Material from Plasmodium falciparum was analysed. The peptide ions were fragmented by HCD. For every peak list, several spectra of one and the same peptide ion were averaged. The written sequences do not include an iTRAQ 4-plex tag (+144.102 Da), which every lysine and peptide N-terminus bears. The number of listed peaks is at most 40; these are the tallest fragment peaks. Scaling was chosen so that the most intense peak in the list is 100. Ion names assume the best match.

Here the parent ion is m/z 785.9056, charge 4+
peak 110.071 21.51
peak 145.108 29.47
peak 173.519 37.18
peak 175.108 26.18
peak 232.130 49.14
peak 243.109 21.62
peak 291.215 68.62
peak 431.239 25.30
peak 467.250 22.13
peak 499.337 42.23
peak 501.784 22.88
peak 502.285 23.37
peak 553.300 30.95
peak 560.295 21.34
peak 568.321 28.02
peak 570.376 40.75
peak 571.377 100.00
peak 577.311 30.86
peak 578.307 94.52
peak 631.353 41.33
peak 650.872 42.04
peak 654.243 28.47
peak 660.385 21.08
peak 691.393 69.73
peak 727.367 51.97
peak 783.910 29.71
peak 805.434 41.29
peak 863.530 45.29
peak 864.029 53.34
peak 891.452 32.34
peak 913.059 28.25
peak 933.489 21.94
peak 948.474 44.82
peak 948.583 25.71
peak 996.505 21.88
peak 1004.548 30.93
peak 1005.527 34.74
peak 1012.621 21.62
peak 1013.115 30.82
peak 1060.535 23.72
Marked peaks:
291.215  y1 +K
577.311  y7 2+
727.367  y10 2+ +AND
783.910  y11 2+ +L
891.452  y13 2+ +NT
948.474  y14 2+ +N
431.239  b3 +NAT
578.307  b4 +F
691.393  b5 +I
805.434  b6 +N
933.489  b7 +Q
996.505  y15-NH3 2+
1060.535  y16-NH3 2+
560.295  b4-H2O
243.109  internal-NQ
145.108  whole tag
Candidates:
1. NATFINQAQLNNTLANDNKDEMTK [99%]
Mods: only the fixed ones | Formula: C124[13C]9H218N37[15N]3O45S | Share of listed intensity explained: 43% | Residues whose order the peaks leave open: N1-T3, A8-L10, N12-T13, A15-D17, N18-T23